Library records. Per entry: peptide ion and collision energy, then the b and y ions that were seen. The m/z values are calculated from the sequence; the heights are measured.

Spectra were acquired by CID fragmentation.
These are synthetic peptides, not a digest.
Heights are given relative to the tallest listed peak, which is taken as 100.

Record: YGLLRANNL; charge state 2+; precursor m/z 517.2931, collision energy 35
- 451.746 | 100 b8++
- 700.410 | 73 y6
- 587.326 | 68 y5
- 788.441 | 44 b7
- 603.361 | 40 b5
- 334.176 | 37 b3
- 407.251 | 28 y7++
- 813.494 | 26 y7
- 221.092 | 25 b2
- 674.398 | 19 b6
- 447.260 | 17 b4
- 870.516 | 17 y8
- 246.145 | 16 y2
- 902.484 | 14 b8
- 431.225 | 13 y4
- 394.724 | 8 b7++
- 360.188 | 7 y3
- 435.761 | 3 y8++
- 350.709 | 1 y6++

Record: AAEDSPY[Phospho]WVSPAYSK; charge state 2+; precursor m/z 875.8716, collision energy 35
- 1277.560 | 100 y10
- 652.330 | 88 y6
- 565.298 | 63 y5
- 1099.413 | 54 b9
- 639.284 | 49 y10++
- 1186.445 | 30 b10
- 1364.592 | 28 y11
- 682.800 | 25 y11++
- 937.478 | 17 y8
- 474.183 | 16 b5
- 751.398 | 16 y7
- 1517.599 | 11 b13
- 804.835 | 10 y13++
- 814.266 | 9 b7
- 1000.345 | 9 b8
- 840.353 | 8 y14++
- 1180.507 | 8 y9
- 1479.619 | 8 y12
- 397.208 | 7 y3
- 740.313 | 7 y12++
- 387.151 | 5 b4
- 1354.535 | 5 b12
- 468.245 | 2 y4
- 1604.630 | 2 b14
- 272.124 | 1 b3
- 571.236 | 1 b6

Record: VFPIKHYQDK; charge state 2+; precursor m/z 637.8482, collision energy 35
- 514.780 | 100 y8++
- 1028.552 | 18 y8
- 690.321 | 13 y5
- 588.314 | 10 y9++
- 818.416 | 7 y6
- 247.144 | 3 b2
- 553.262 | 3 y4
- 564.795 | 3 b9++
- 1128.584 | 3 b9
- 457.281 | 2 b4
- 585.376 | 2 b5
- 931.500 | 2 y7
- 1013.557 | 2 b8
- 344.197 | 1 b3
- 885.498 | 1 b7